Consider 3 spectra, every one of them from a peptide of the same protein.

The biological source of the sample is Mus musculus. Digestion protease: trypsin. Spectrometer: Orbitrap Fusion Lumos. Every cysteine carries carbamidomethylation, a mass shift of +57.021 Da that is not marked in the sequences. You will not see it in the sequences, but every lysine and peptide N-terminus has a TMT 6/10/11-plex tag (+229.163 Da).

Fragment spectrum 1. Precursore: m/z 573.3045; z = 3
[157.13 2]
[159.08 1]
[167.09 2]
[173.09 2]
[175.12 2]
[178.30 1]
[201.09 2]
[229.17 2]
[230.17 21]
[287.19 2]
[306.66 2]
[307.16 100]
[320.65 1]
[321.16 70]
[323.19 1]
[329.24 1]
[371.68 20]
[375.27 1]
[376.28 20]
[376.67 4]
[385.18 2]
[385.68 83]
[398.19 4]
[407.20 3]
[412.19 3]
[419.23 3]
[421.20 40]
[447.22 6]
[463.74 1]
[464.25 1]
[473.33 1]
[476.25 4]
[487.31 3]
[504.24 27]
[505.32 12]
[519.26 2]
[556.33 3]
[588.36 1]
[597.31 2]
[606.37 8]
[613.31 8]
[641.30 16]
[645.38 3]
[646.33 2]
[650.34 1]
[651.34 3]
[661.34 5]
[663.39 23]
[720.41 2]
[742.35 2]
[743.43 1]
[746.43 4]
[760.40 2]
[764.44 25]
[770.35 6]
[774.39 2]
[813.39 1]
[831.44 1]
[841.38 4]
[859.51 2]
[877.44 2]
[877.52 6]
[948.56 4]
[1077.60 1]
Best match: GCGHEALTGTEK (99%)
Annotated peaks:
m/z 376.28: y1
m/z 505.32: y2
m/z 606.37: y3
m/z 663.39: y4
m/z 764.44: y5
m/z 877.52: y6
m/z 948.56: y7
m/z 1077.60: y8
m/z 287.19: b1
m/z 447.22: b2
m/z 504.24: b3
m/z 641.30: b4
m/z 321.16: b4 2+
m/z 770.35: b5
m/z 385.68: b5 2+
m/z 841.38: b6
m/z 421.20: b6 2+
m/z 487.31: y2-H2O
m/z 588.36: y3-H2O
m/z 645.38: y4-H2O
m/z 323.19: y4-H2O 2+
m/z 746.43: y5-H2O
m/z 859.51: y6-H2O
m/z 376.67: b5-H2O 2+
m/z 412.19: b6-H2O 2+
m/z 519.26: b8-H2O 2+
m/z 419.23: a2
m/z 476.25: a3
m/z 613.31: a4
m/z 742.35: a5
m/z 813.39: a6
m/z 159.08: int(TG)
m/z 173.09: int(EA-CO)
m/z 201.09: int(EA)
m/z 230.17: cleaved tag

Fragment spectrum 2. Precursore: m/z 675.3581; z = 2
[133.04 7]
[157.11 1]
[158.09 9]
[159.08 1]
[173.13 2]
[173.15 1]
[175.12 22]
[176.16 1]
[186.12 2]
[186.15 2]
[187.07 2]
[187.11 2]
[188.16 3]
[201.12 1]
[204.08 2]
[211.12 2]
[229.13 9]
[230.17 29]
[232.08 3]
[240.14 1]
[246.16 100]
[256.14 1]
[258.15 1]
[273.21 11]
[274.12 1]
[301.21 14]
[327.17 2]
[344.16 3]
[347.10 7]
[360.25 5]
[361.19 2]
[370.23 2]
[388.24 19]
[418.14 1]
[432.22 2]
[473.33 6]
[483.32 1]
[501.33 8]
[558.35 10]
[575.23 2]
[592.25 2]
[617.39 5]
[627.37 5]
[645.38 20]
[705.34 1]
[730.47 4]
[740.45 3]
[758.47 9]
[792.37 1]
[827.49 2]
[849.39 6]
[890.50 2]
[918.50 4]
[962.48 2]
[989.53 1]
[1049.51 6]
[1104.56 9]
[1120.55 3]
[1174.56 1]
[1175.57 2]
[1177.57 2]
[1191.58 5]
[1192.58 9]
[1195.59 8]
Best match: ASIGSLCADAR (99%)
Annotated peaks:
m/z 175.12: y1
m/z 246.16: y2
m/z 361.19: y3
m/z 432.22: y4
m/z 592.25: y5
m/z 705.34: y6
m/z 792.37: y7
m/z 849.39: y8
m/z 962.48: y9
m/z 1049.51: y10
m/z 301.21: b1
m/z 388.24: b2
m/z 501.33: b3
m/z 558.35: b4
m/z 645.38: b5
m/z 758.47: b6
m/z 918.50: b7
m/z 989.53: b8
m/z 1104.56: b9
m/z 157.11: y1-H2O
m/z 158.09: y1-NH3
m/z 229.13: y2-NH3
m/z 344.16: y3-NH3
m/z 575.23: y5-NH3
m/z 370.23: b2-H2O
m/z 483.32: b3-H2O
m/z 627.37: b5-H2O
m/z 740.45: b6-H2O
m/z 273.21: a1
m/z 360.25: a2
m/z 473.33: a3
m/z 617.39: a5
m/z 730.47: a6
m/z 890.50: a7
m/z 159.08: int(AD-CO)
m/z 173.13: int(SI-CO)
m/z 187.07: int(AD)
m/z 201.12: int(SI)
m/z 204.08: int(CA-CO)
m/z 232.08: int(CA)
m/z 240.14: int(SIG-H2O)
m/z 258.15: int(SIG)
m/z 274.12: int(LC)
m/z 347.10: int(CAD)
m/z 418.14: int(CADA)
m/z 133.04: C(cam) immonium
m/z 230.17: cleaved tag

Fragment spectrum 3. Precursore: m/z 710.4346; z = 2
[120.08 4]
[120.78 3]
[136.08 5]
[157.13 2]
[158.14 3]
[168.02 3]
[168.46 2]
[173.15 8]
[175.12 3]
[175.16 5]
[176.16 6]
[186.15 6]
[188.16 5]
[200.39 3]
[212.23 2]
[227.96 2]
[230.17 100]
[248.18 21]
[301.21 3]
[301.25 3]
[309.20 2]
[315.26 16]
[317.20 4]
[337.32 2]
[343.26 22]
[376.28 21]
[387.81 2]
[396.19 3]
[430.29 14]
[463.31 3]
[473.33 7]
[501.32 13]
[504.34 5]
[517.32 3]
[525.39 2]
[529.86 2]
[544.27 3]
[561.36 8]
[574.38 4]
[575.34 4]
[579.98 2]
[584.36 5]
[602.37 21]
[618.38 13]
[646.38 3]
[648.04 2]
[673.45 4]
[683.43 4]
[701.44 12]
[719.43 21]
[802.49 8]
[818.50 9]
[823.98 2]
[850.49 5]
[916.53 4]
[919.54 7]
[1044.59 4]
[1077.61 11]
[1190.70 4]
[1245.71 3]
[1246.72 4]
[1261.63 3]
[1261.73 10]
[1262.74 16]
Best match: LSATVTGGQK (99%)
Annotated peaks:
m/z 376.28: y1
m/z 504.34: y2
m/z 561.36: y3
m/z 618.38: y4
m/z 719.43: y5
m/z 818.50: y6
m/z 919.54: y7
m/z 1077.61: y9
m/z 343.26: b1
m/z 430.29: b2
m/z 501.32: b3
m/z 602.37: b4
m/z 701.44: b5
m/z 802.49: b6
m/z 916.53: b8
m/z 1044.59: b9
m/z 584.36: b4-H2O
m/z 683.43: b5-H2O
m/z 315.26: a1
m/z 473.33: a3
m/z 574.38: a4
m/z 673.45: a5
m/z 230.17: cleaved tag

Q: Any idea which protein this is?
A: Myelin proteolipid protein (Plp1, P60202).

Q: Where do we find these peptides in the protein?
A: GCGHEALTGTEK (34-45), LSATVTGGQK (113-122), ASIGSLCADAR (195-205).

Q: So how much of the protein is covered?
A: Coverage = 33/277 residues = 12%.